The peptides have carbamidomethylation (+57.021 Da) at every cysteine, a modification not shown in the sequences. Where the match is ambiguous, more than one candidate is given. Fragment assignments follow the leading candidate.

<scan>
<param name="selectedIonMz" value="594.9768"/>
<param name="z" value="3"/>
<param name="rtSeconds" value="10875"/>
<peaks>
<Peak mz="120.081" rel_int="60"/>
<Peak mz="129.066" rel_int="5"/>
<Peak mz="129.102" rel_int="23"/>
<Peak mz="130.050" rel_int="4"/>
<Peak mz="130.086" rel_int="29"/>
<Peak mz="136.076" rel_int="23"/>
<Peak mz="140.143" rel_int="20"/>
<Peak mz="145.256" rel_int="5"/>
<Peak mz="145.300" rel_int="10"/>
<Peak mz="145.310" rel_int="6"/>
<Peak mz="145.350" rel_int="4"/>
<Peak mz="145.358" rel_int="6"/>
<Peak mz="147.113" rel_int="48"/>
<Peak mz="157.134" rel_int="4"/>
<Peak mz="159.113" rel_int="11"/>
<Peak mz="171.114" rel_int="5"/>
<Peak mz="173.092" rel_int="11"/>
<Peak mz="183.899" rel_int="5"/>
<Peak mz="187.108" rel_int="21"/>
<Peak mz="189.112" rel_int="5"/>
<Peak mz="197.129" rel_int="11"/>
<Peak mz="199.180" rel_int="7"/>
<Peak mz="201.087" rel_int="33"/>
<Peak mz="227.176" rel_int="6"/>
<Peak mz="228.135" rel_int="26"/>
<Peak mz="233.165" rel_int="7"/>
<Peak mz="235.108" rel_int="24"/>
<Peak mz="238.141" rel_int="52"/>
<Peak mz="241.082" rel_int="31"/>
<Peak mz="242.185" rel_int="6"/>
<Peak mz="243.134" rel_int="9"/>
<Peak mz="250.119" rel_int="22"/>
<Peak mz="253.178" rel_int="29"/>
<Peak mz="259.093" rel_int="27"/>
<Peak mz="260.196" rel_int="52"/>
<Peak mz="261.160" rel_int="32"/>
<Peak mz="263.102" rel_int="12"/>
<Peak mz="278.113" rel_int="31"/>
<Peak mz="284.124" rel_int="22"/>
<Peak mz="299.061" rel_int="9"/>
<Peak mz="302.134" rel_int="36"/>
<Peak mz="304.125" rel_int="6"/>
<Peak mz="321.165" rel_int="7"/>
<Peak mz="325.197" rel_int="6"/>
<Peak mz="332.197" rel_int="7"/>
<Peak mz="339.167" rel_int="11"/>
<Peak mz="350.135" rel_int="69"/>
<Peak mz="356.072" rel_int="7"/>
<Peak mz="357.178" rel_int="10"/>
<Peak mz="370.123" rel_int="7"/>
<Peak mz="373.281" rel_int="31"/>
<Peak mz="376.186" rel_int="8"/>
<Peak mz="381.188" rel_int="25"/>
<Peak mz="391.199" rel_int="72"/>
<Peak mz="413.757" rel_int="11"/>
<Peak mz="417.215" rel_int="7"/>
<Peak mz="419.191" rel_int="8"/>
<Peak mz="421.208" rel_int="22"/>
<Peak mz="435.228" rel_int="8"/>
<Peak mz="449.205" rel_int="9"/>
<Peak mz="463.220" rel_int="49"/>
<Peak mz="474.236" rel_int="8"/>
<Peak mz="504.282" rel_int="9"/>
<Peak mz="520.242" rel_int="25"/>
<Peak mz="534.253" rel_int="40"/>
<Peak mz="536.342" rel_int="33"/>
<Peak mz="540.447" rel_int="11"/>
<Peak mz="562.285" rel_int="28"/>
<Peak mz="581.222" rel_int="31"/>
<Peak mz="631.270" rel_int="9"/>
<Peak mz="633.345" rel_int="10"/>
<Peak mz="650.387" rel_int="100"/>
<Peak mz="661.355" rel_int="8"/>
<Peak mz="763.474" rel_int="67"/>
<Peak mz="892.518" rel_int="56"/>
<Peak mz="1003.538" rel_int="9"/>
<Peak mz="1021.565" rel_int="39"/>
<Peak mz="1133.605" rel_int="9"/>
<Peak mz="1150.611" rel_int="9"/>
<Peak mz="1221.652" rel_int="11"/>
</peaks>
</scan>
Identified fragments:
147.113	y1 +K
260.196	y2 +L
373.281	y3 +I
536.342	y4 +Y
650.387	y5 +N
763.474	y6 +I
892.518	y7 +E
1021.565	y8 +E
1150.611	y9 +E
1221.652	y10 +A
187.108	b2 +VS
302.134	b3 +D
449.205	b4 +F
562.285	b5 +L
129.102	y1-H2O
130.086	y1-NH3
242.185	y2-H2O
1003.538	y8-H2O
284.124	b3-H2O
159.113	a2
421.208	a4
173.092	int AE-CO
199.180	int IL-CO
201.087	int AE
227.176	int IL
228.135	int IN
233.165	int FL-CO
235.108	int DF-CO
241.082	int EE-H2O
243.134	int EI
250.119	int NY-CO
259.093	int EE
261.160	int FL
263.102	int DF
278.113	int NY
332.197	int FLA
339.167	int EIN-H2O
350.135	int SDF
357.178	int EIN
376.186	int DFL
391.199	int INY
463.220	int SDFL
504.282	int INYI
520.242	int EINY
120.081	F immonium
136.076	Y immonium
Proposed peptide: VSDFLAEEEINYILK (99%)
Elemental formula: C82H127N17O27 | Calculated monoisotopic mass: 1781.9087 Da | Mass error: -0.1 ppm | Matched intensity: 76% | Backbone bonds with an ion: 13 of 14 | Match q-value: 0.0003 | Protein: Protein FAM83B (FAM83B, Q5T0W9) | Position in protein: 52-66 | Taxon: Homo sapiens | Precursor neutral mass: 1781.909 Da | Order not fixed by the main ion series: V1-S2

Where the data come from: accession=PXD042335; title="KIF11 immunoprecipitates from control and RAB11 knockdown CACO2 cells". Source species: Homo sapiens. The study maps proteins associated with the motor protein KIF11 in intestinal epithelial Caco2 cells with or without RAB11 knockdown. KIF11 was immunoprecipitated from control and RAB11 knockdown cells, and no-antibody immunoprecipitations served as background controls. Recorded for this sample: strain: Caco2; material: cell lysate immunoprecipitate; genotype: RAB11 knockdown; treatment: anti-KIF11 immunoprecipitation. For digestion, trypsin was used. Acquired on Q Exactive HF with HCD.